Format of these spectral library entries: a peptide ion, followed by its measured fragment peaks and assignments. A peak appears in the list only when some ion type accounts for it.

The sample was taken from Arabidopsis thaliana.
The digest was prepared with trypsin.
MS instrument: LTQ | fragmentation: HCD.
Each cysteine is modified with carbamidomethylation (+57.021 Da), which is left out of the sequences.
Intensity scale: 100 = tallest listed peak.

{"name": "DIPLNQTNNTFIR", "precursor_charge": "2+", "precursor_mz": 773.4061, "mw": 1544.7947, "peak_list": [[120.081,34,"Imm-F"],[175.118,72,"y1+"],[201.123,70,"a2+"],[229.117,19,"b2+"],[288.203,13,"y2+"],[325.187,37,"internal-PLN"],[650.358,19,"y5+"],[650.835,43,"y11-NH3++"],[659.348,100,"y11++"],[764.400,30,"y6+"],[865.454,42,"y7+"],[993.511,24,"y8+"],[1090.533,29,"y9-NH3+"],[1107.554,60,"y9+"],[1220.625,18,"y10+"],[1317.691,21,"y11+"]]}
Probability correct: 99%

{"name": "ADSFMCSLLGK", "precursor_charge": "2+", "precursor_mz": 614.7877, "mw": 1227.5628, "peak_list": [[104.053,12,"Imm-M"],[120.081,100,"Imm-F"],[129.102,37,"y1-H2O+"],[130.086,13,"y1-NH3+"],[147.113,32,"y1+"],[159.076,30,"a2+"],[187.071,44,"b2+"],[187.107,11,"y2-NH3+"],[204.134,50,"y2+"],[256.093,22,"b3-H2O+"],[274.102,22,"b3+"],[317.218,30,"y3+"],[517.333,19,"y5+"],[677.365,45,"y6+"],[808.405,53,"y7+"],[955.462,11,"y8+"],[1042.502,14,"y9+"]]}
Probability correct: 99%